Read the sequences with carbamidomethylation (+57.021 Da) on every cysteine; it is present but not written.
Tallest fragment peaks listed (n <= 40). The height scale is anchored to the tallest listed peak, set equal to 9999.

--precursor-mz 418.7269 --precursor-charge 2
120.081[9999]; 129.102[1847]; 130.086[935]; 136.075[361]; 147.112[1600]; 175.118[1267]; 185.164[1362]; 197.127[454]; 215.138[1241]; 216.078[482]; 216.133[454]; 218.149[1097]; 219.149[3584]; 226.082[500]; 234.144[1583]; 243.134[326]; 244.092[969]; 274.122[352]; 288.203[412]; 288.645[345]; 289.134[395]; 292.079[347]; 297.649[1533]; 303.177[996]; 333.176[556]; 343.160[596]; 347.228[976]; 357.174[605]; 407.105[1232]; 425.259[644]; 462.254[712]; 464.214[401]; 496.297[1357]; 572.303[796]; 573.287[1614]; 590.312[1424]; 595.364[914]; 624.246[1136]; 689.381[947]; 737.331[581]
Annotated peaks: y1 +K (147.112), y2 +S (234.144), y3 +L (347.228), y4 +D (462.254), y5 +Q (590.312), y6 +V (689.381), y1-H2O (129.102), y1-NH3 (130.086), y2-H2O (216.133), y5-H2O (572.303), y5-NH3 (573.287), a2 (219.149), internal QD (244.092), internal VQD (343.160), internal QDL (357.174), Imm-F (120.081)
Possible sequences:
1. FVQDLSK, probability 0.99
Formula: C38H61N9O12
Calculated monoisotopic mass: 835.4440 Da
Precursor error: -5.6 ppm
Matched intensity: 61%
Protein match: UTP--glucose-1-phosphate uridylyltransferase (Ugp2, Q91ZJ5)
Residues: 4-10
Species: Mus musculus
Observed mass: 835.439 Da
Residues whose order the peaks leave open: none
Probable second peptide in the scan: VLCMDAK/2 at m/z 418.70, with y2 (218.149), y3 (333.176), y4 (464.214), y5 (624.246), y6 (737.331)

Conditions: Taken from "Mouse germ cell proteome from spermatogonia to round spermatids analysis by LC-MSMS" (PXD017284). The material is from Mus musculus. Lysis in urea/thiourea/SDS buffer, DTT reduction, IAM alkylation, trypsin digestion; high-pH reversed-phase fractionation into five fractions; Ultimate 3000 nanoLC with Q Exactive HF data-dependent MS/MS. The sample: material: male germ cells; fraction: fraction 2. Peptides were generated by digestion with trypsin. Fragment spectra were generated by HCD and measured on Q Exactive HF.